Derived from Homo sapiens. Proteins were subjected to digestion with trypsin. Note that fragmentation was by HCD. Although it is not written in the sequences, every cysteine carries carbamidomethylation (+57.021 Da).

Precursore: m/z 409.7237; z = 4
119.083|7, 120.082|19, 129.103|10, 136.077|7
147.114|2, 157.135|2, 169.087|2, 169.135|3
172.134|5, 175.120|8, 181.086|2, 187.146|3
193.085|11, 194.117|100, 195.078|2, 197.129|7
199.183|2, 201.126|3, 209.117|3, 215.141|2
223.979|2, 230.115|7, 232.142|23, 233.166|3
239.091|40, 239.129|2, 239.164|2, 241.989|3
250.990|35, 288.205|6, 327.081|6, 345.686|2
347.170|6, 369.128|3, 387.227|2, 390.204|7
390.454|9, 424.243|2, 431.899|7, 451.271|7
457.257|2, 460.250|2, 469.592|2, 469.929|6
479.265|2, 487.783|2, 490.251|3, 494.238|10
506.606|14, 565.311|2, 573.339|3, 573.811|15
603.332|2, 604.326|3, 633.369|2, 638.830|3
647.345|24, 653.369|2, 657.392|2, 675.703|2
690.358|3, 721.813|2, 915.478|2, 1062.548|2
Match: TQIFGDRKPVFDGR (0.99)
Precursor mass error: +7.8 ppm; Bond coverage: 9 of 13; Source protein: Protein argonaute-2 (AGO2, Q9UKV8); Protein positions: 84-97; Stretches of unproven order: T1-Q2, G5-D6, R7-K8, P9-V10
Identified fragments: 120.082 [imm. F] | 175.120 [y1] | 230.115 [b2] | 232.142 [y2] | 345.686 [y6^2] | 347.170 [y3] | 431.899 [y11^3] | 457.257 [internal GDRK] | 469.592 [y12^3] | 479.265 [y8-NH3^2] | 487.783 [y8^2] | 494.238 [y4] | 573.811 [y10^2] | 638.830 [y11-NH3^2] | 647.345 [y11^2] | 690.358 [y6]